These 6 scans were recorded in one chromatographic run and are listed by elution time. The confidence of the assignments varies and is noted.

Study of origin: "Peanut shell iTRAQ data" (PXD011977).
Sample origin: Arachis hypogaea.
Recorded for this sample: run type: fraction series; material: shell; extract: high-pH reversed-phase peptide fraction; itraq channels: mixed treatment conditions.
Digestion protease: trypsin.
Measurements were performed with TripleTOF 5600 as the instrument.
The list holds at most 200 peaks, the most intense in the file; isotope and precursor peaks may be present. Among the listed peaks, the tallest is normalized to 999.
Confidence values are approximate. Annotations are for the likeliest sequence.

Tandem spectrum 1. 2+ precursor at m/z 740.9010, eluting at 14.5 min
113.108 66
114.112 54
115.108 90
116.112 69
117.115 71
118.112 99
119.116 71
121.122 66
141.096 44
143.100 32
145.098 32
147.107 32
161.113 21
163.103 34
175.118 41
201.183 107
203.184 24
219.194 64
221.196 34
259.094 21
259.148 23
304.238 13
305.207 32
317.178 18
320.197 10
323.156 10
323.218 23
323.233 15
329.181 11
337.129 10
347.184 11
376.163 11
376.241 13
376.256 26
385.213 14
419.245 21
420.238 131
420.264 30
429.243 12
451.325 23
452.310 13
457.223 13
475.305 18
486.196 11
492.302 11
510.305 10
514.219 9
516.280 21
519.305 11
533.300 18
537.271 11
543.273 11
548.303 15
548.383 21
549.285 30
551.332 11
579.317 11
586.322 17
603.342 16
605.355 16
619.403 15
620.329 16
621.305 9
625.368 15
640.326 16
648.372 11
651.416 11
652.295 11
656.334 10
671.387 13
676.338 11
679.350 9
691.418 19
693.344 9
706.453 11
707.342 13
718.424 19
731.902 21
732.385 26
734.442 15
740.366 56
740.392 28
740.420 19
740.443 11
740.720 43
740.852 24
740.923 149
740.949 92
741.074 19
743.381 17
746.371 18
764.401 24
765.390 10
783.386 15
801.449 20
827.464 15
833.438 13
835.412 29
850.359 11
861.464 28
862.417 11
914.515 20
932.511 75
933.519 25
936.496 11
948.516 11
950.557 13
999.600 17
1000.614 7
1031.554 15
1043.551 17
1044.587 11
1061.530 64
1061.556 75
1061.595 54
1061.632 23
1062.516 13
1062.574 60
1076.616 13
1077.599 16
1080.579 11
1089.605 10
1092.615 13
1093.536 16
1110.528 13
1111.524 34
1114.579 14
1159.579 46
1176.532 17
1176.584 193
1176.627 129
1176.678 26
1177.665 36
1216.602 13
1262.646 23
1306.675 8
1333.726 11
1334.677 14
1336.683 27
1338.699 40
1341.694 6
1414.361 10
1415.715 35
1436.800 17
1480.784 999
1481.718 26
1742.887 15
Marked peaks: 175.118 = y(1); 533.300 = y(5); 861.464 = y(9); 932.511 = y(10); 1061.556 = y(11); 420.238 = b(1); 549.285 = b(2); 620.329 = b(3); 707.342 = b(4); 835.412 = b(6); 1306.675 = b(11); 429.243 = y(4)-NH3; 516.280 = y(5)-NH3; 914.515 = y(10)-H2O; 1043.551 = y(11)-H2O; 746.371 = b(5)-H2O; 679.350 = a(4); 731.902 = parent-H2O 2+; 732.385 = parent-NH3 2+; 1480.784 = parent; 113.108 = tag reporter; 114.112 = tag reporter; 115.108 = tag reporter; 116.112 = tag reporter; 117.115 = tag reporter; 118.112 = tag reporter; 119.116 = tag reporter; 121.122 = tag reporter; 933.519 = y(10) 13C
Proposed peptide: [+304.2054]-N[+0.9840]EASGALSGLTR [very high]
Bonds covered: 7 of 11
Measured neutral mass: 1479.787 Da
Residues whose order the peaks leave open: G5-A6, S8-T11

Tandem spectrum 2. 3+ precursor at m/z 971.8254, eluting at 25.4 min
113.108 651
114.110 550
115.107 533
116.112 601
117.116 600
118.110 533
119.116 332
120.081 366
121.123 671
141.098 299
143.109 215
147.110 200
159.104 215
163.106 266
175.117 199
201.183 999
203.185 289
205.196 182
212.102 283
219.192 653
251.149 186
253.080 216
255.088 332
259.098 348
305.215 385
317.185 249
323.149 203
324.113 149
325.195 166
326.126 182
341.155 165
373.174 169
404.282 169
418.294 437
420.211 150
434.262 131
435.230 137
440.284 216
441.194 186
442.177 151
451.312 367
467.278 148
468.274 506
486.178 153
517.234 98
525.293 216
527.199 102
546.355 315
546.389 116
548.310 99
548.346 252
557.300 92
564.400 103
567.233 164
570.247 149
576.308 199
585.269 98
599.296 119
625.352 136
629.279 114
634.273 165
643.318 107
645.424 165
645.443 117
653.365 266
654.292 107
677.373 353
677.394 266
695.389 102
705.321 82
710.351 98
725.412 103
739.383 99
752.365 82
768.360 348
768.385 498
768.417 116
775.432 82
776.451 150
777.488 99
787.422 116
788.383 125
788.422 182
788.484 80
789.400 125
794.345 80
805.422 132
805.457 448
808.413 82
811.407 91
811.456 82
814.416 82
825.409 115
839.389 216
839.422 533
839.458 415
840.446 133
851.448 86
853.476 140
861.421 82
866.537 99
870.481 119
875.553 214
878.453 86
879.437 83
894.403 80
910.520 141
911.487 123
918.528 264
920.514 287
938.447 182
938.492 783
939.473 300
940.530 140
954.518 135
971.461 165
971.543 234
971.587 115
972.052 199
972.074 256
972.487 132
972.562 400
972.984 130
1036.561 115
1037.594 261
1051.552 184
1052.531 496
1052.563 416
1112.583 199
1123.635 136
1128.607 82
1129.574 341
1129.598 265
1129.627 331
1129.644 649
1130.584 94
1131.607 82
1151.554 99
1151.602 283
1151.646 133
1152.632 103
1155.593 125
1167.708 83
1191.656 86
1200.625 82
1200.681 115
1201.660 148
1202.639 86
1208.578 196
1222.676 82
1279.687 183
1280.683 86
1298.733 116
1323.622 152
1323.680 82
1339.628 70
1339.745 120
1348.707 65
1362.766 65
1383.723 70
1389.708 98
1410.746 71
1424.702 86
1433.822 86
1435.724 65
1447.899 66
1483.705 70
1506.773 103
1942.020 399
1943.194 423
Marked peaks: 451.312 = y(1); 548.346 = y(2); 677.373 = y(3); 805.422 = y(4); 918.528 = y(5); 1129.627 = y(7); 468.274 = b(1); 525.293 = b(2); 653.365 = b(3); 768.385 = b(4); 839.422 = b(5); 938.492 = b(6); 1052.531 = b(7); 1151.602 = b(8); 787.422 = y(4)-H2O; 788.422 = y(4)-NH3; 1112.583 = y(7)-NH3; 440.284 = a(1); 625.352 = a(3); 305.215 = whole tag; 113.108 = tag reporter; 114.110 = tag reporter; 115.107 = tag reporter; 116.112 = tag reporter; 117.116 = tag reporter; 118.110 = tag reporter; 119.116 = tag reporter; 121.123 = tag reporter
Proposed peptide: [+304.2054]-YGQDAVNVGDEGGFAPNIQEN[-17.0265]K[+304.2054] [moderate]
Measured neutral mass: 2912.454 Da

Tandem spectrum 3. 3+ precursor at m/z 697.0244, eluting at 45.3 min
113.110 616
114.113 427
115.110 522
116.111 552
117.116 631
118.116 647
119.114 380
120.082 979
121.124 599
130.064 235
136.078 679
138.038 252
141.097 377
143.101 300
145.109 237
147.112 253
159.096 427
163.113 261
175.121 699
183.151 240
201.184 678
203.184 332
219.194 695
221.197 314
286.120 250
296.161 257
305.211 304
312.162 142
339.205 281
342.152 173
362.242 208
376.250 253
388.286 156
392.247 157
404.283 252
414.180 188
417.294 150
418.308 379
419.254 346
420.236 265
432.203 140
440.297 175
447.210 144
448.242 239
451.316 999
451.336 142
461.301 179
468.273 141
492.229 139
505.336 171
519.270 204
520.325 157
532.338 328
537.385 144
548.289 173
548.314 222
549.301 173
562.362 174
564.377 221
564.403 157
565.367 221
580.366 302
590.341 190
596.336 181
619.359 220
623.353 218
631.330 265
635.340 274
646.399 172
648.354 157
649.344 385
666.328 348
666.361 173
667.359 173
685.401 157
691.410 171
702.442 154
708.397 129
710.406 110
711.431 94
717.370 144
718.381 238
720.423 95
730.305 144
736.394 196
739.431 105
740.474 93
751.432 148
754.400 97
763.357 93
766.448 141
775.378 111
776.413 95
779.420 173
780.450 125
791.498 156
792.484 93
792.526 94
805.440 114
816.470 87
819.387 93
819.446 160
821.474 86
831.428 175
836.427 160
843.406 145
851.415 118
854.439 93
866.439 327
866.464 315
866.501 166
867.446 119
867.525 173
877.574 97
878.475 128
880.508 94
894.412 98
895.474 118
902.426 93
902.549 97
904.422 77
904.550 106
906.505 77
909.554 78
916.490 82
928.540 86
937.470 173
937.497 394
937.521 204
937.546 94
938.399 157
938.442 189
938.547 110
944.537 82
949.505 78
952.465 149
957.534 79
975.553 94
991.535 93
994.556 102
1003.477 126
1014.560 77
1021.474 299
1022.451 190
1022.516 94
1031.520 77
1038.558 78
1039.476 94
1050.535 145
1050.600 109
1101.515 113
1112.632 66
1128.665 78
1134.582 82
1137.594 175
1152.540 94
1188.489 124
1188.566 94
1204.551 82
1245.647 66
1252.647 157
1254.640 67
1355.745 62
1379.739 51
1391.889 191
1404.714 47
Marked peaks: 175.121 = y(1); 519.270 = y(4); 666.328 = y(5); 779.420 = y(6); 866.464 = y(7); 937.497 = y(8); 1137.594 = y(10); 1252.647 = y(11); 419.254 = b(2); 548.289 = b(3); 649.344 = b(4); 736.394 = b(5); 952.465 = b(7); 1039.476 = b(8); 631.330 = b(4)-H2O; 718.381 = b(5)-H2O; 1021.474 = b(8)-H2O; 1022.451 = b(8)-NH3; 1134.582 = b(9)-H2O; 305.211 = whole tag; 113.110 = tag reporter; 114.113 = tag reporter; 115.110 = tag reporter; 116.111 = tag reporter; 117.116 = tag reporter; 118.116 = tag reporter; 119.114 = tag reporter
Proposed peptide: [+304.2054]-GGETSTN[+0.9840]SIASIFAWSR [very high]
Bonds covered: 13 of 16
Measured neutral mass: 2088.051 Da
Residues whose order the peaks leave open: G1-G2, A14-S16

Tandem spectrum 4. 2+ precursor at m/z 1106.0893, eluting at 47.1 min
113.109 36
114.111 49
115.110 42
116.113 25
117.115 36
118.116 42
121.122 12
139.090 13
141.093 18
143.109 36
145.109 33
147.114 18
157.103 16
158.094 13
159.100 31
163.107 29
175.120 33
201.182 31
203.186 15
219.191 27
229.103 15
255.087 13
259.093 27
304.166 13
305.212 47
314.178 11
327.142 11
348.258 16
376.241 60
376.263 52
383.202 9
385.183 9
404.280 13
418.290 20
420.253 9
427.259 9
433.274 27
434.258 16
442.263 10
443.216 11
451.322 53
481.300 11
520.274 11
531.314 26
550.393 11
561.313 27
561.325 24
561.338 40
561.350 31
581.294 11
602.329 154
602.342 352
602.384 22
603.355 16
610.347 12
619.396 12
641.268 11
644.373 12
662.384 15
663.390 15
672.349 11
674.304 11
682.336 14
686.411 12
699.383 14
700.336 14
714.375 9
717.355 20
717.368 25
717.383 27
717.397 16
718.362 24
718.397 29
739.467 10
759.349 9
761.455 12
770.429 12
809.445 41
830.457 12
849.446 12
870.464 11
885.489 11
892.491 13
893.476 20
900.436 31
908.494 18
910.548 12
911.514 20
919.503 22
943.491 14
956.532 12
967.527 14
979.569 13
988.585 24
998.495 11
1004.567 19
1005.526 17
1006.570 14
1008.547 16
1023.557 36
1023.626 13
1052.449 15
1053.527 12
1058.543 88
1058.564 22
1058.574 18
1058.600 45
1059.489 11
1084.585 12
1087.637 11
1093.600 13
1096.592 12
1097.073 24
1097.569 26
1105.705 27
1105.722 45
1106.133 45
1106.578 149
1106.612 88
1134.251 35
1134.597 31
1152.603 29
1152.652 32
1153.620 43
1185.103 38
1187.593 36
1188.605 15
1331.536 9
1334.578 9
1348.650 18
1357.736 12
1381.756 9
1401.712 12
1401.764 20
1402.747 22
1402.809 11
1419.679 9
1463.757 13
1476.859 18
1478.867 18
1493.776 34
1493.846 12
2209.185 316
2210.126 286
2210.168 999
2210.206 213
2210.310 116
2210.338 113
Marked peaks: 175.120 = y(1); 531.314 = y(4); 602.342 = y(5); 717.368 = y(6); 830.457 = y(7); 1058.543 = y(9); 1187.593 = y(10); 1401.712 = y(12); 433.274 = b(2); 561.325 = b(3); 662.384 = b(4); 809.445 = b(5); 1152.603 = b(8); 1493.776 = b(11); 158.094 = y(1)-NH3; 700.336 = y(6)-NH3; 644.373 = b(4)-H2O; 892.491 = b(6)-H2O; 893.476 = b(6)-NH3; 1006.570 = b(7)-NH3; 1134.597 = b(8)-H2O; 348.258 = a(1); 1096.592 = parent-H2O 2+; 1097.073 = parent-NH3 2+; 2210.168 = parent; 305.212 = whole tag; 113.109 = tag reporter; 114.111 = tag reporter; 115.110 = tag reporter; 116.113 = tag reporter; 117.115 = tag reporter; 118.116 = tag reporter; 121.122 = tag reporter; 663.390 = b(4) 13C; 1097.569 = parent-NH3 2+ 13C; 1188.605 = y(10) 13C
Proposed peptide: [+304.2054]-AGQTFTIEPMIN[+0.9840]AGIWR at M+1 [high]
Bonds covered: 11 of 16
Measured neutral mass: 2210.164 Da (M+1 peak)
Residues whose order the peaks leave open: A1-G2, T6-I7, P9-M10, G14-W16

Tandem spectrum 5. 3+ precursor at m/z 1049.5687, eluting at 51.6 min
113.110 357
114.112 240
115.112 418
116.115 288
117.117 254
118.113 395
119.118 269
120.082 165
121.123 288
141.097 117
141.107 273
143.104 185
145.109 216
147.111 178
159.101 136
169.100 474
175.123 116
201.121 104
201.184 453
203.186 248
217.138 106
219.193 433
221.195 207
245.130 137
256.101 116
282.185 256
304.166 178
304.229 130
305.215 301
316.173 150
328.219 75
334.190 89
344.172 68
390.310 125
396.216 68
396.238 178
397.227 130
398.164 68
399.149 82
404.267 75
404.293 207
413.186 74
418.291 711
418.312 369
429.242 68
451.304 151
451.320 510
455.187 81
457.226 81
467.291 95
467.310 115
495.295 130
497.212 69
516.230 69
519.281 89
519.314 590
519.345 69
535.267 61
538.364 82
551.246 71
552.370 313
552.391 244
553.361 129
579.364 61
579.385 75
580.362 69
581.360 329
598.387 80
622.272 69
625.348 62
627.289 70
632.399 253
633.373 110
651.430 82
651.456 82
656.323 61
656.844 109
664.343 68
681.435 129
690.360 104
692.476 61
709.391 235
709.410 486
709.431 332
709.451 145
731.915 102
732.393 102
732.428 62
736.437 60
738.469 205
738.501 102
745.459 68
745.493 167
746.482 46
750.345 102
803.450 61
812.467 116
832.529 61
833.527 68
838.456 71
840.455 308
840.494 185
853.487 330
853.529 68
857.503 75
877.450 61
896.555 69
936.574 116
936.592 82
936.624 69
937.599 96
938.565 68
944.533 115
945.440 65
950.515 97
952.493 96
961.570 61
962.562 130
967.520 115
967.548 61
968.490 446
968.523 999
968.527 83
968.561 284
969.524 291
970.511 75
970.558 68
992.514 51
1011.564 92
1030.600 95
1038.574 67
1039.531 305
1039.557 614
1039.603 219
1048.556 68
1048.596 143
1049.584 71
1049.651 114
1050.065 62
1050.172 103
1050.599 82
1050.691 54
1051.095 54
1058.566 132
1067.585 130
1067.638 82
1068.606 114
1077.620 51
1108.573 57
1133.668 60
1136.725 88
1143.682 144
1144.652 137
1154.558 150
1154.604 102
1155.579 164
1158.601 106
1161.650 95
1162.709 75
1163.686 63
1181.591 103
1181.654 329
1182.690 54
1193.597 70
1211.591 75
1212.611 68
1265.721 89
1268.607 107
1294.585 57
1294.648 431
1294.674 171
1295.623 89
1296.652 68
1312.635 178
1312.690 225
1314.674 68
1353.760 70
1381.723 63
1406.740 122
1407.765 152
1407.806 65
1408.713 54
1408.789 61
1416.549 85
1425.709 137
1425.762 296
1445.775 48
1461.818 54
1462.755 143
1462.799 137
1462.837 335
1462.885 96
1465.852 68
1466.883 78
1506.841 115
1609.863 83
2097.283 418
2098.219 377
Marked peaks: 451.320 = y(1); 552.370 = y(2); 651.430 = y(3); 738.469 = y(4); 853.487 = y(5); 1067.585 = y(7); 1181.654 = y(8); 1462.799 = y(11); 731.915 = y(11) 2+; 1609.863 = y(12); 418.291 = b(1); 581.360 = b(2); 709.410 = b(3); 840.455 = b(4); 968.523 = b(5); 1039.557 = b(6); 1445.775 = y(11)-NH3; 950.515 = b(5)-H2O; 1193.597 = b(8)-NH3; 1294.648 = b(9)-NH3; 1406.740 = b(10)-H2O; 390.310 = a(1); 553.361 = a(2); 681.435 = a(3); 812.467 = a(4); 1011.564 = a(6); 495.295 = internal PAINV; 305.215 = whole tag; 113.110 = tag reporter; 114.112 = tag reporter; 115.112 = tag reporter; 116.115 = tag reporter; 117.117 = tag reporter; 118.113 = tag reporter; 119.118 = tag reporter; 969.524 = b(5) 13C
Proposed peptide: [+304.2054]-LYQMQANGTLLFPAINVN[+0.9840]DSVTK[+304.2054] [low] or [+304.2054]-LYQMQANGTLLFPAIN[+0.9840]VNDSVTK[+304.2054] [very low]
The site of the modification is ambiguous.
Measured neutral mass: 3145.684 Da

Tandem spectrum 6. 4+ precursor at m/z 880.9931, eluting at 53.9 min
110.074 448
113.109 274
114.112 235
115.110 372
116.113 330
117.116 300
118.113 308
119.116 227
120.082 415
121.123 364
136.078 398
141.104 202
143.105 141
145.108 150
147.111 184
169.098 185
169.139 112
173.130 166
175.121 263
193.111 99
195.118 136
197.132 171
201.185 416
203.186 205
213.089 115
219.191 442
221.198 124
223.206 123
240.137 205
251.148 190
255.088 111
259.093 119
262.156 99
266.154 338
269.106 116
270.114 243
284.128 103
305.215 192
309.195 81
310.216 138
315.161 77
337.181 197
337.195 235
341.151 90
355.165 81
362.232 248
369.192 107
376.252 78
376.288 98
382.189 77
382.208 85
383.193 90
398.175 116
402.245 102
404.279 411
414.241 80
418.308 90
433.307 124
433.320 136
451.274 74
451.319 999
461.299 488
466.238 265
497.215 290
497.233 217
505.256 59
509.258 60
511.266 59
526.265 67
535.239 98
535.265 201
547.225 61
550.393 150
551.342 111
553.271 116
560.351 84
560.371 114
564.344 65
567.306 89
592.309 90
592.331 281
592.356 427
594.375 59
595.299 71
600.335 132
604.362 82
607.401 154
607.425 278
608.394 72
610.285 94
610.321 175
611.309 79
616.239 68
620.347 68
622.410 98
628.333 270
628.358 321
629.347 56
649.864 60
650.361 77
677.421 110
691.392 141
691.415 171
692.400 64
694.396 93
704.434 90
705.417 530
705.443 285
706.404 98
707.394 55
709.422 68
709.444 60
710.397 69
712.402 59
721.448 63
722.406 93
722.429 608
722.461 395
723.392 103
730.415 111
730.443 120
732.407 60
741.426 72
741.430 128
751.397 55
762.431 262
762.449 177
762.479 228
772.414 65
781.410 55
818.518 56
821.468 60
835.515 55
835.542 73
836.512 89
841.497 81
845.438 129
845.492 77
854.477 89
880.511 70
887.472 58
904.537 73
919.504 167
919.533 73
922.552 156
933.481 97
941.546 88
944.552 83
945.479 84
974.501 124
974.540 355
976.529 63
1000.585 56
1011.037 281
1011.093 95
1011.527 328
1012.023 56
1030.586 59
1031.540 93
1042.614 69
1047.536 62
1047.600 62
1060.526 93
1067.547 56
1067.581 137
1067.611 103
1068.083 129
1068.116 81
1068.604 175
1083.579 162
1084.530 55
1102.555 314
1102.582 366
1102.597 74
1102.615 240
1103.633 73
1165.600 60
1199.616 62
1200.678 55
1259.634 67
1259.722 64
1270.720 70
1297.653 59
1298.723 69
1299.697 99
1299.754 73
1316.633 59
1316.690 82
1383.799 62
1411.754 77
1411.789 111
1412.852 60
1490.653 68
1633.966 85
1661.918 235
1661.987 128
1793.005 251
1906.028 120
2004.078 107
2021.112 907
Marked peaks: 451.319 = y(1); 550.393 = y(2); 607.401 = y(3); 722.429 = y(4); 835.515 = y(5); 922.552 = y(6); 694.396 = y(11) 2+; 362.232 = b(1); 461.299 = b(2); 592.331 = b(3); 705.417 = b(4); 762.449 = b(5); 974.540 = b(7); 1102.582 = b(8); 1199.616 = b(9); 1298.723 = b(10); 1411.789 = b(11); 1661.918 = b(13); 1793.005 = b(14); 1906.028 = b(15); 2021.112 = b(16); 1011.037 = b(16) 2+; 1067.581 = b(17) 2+; 904.537 = y(6)-H2O; 841.497 = b(6)-H2O; 2004.078 = b(16)-NH3; 433.307 = a(2); 564.344 = a(3); 1383.799 = a(11); 382.189 = internal LHM; 383.193 = internal LGPD; 497.215 = internal HMLD; 560.351 = internal PVILH; 691.392 = internal PVILHM; 110.074 = H immonium; 113.109 = tag reporter; 114.112 = tag reporter; 115.110 = tag reporter; 116.113 = tag reporter; 117.116 = tag reporter; 118.113 = tag reporter; 119.116 = tag reporter; 692.400 = internal PVILHM 13C; 1068.083 = b(17) 2+ 13C
Proposed peptide: [+304.2054]-GVMLGPDQPVILHMLDIPPAAESLN[+0.9840]GVK[+304.2054] [very high]
Bonds covered: 21 of 27
Measured neutral mass: 3519.943 Da
Residues whose order the peaks leave open: P6-D7, L12-H13, P18-E22